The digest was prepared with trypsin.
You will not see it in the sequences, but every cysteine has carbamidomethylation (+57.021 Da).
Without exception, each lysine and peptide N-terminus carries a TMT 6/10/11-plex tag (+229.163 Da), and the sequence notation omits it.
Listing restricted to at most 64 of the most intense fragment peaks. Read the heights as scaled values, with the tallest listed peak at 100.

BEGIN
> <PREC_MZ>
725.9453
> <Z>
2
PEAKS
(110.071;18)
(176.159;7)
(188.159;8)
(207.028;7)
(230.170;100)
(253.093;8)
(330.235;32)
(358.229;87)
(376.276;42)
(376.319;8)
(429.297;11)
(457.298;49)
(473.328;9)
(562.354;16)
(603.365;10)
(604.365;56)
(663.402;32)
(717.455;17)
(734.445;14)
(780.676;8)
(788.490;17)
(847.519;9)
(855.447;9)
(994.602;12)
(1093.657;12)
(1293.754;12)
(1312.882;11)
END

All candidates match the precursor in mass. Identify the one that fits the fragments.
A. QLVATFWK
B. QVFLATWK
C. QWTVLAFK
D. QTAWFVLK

QVFLATWK, choice B. Ion types: b and y; matched: 4 for A, 12 for B, 3 for C and 3 for D.

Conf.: 0.99
Assigned peaks: 376.28 y_1 +K; 562.35 y_2 +W; 663.40 y_3 +T; 734.45 y_4 +A; 847.52 y_5 +L; 994.60 y_6 +F; 1093.66 y_7 +V; 358.23 b_1 +Q; 457.30 b_2 +V; 604.37 b_3 +F; 717.46 b_4 +L; 788.49 b_5 +A; 330.24 a_1; 429.30 a_2; 230.17 whole tag